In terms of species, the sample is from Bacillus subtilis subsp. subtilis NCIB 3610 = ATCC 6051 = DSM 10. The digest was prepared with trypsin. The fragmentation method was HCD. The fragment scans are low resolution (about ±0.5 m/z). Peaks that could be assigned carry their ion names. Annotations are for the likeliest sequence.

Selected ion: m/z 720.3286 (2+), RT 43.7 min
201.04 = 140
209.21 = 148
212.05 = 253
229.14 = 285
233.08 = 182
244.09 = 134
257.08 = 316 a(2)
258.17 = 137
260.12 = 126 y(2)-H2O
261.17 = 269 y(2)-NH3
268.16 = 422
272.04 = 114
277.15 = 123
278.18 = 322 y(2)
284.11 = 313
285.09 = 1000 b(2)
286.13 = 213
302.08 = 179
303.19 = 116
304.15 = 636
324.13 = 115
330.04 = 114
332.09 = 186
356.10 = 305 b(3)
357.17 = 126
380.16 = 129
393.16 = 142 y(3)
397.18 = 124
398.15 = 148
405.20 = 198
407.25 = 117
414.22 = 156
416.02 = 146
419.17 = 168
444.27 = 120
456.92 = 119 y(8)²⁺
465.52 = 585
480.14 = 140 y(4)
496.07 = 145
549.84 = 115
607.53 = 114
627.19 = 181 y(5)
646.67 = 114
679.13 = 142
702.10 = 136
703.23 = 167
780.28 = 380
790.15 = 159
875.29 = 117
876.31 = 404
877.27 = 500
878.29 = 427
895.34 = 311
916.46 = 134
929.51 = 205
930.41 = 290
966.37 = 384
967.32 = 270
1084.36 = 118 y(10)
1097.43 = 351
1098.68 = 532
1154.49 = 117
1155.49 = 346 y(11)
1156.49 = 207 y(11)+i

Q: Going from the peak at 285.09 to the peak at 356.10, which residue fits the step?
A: Taking the difference yields 71.01, in agreement with alanine (A), residue mass 71.04.

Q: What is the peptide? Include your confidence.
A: {"FHAGDTALFSDMK": "90%"}

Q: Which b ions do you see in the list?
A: b2 and b3.

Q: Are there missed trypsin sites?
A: None present.